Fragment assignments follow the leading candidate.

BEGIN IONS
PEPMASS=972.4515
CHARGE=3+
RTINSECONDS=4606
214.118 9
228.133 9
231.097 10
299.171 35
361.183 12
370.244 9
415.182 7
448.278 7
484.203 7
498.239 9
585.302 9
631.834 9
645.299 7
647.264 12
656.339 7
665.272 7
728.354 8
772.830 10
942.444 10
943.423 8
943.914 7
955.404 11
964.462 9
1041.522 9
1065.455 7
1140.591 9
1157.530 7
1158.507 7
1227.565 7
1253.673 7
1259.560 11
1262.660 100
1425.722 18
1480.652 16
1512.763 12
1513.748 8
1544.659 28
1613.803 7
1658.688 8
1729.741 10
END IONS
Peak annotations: y(3) +GER 361.183, y(4) +H 498.239, y(5) +F 645.299, y(7) +YM(ox) 955.404, y(12) 1544.659, y(12)++ 772.830, y(13) +N 1658.688, y(14) +A 1729.741, y(16)++ +GV 943.423, y(18)++ +DE 1065.455, y(20)++ +AL 1157.530, y(22)++ +GF 1259.560, b(3) +ALN 299.171, y(10)-NH3++ 665.272, y(12)-CH4SO 1480.652, y(22)-CH4SO++ 1227.565, b(6)-NH3 585.302, b(7)-NH3 656.339, internal GVA 228.133, internal LDEG 415.182
Ranking:
* ALNVGFALDEGVANPTNNYYM(ox)FHGER (0.90)
Modified residues: oxidation on M21
Formula: C129H187N35O41S
Mass error: -0.6 ppm
Bond coverage: 12 of 25
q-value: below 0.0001
Taxon: Nasonia vitripennis
Observed mass: 2914.333 Da
Order not shown by the fragments: A1-N3, G5-F6, A7-L8, D9-E10, G11-V12, P15-Y19, Y20-M21, G24-R26

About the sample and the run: Taxonomy: Nasonia vitripennis. The proteins had been digested by trypsin. The mass spectrometer was Q Exactive HF.